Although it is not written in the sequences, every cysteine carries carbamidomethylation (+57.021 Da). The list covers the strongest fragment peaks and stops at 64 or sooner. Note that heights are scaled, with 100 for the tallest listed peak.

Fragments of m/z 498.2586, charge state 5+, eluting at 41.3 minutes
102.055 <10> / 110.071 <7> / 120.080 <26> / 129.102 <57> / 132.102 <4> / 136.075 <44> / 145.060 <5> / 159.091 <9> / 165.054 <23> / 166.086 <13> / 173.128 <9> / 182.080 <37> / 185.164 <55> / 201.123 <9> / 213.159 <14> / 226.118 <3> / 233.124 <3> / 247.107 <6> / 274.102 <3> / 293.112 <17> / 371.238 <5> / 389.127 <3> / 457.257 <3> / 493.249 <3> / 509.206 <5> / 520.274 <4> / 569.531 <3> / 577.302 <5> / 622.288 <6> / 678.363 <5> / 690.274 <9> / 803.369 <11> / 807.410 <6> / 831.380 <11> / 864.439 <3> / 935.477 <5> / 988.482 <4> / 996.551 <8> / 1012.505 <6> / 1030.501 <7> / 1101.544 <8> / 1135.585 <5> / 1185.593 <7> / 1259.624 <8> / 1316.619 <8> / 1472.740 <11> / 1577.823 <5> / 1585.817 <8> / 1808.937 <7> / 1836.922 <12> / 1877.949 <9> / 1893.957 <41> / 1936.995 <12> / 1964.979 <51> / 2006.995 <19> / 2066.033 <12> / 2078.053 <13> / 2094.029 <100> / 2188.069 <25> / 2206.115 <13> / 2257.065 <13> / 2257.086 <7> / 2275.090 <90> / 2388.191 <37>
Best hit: VLSGEDKSNIKAAWGKIGGHGAEY
Confidence: good, 90%
PTMs: none | Molecular formula: C110H171N31O35 | Precursor error: +0.5 ppm | Residues whose order the peaks leave open: G4-K11, A12-W14, G15-K16, G18-E23
Peak annotations: 182.080: y1+ | 690.274: y7+ | 803.369: y8+ | 988.482: y10+ | 1316.619: y13+ | 2188.069: y21+ | 2275.090: y22+ | 2388.191: y23+ | 213.159: b2+ | 293.112: y2-H2O+ | 935.477: y18-NH3++ | 2257.086: y22-H2O+ | 1185.593: y23-H2O++ | 185.164: a2+ | 274.102: int(SGE) | 389.127: int(SGED) | 457.257: int(KAAW) | 102.055: immonium E | 110.071: immonium H | 136.075: immonium Y | 159.091: immonium W

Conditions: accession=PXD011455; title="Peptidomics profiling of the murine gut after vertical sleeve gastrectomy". Sample: Mus musculus. The study asks whether raised plasma GLP-1 and PYY after bariatric surgery come from changes in gut hormone production. Peptides were profiled in stomach, intestinal regions and pancreas of mice after vertical sleeve gastrectomy or sham surgery. The peptides went into the measurement without being digested by a protease. Instrument of acquisition: Q Exactive.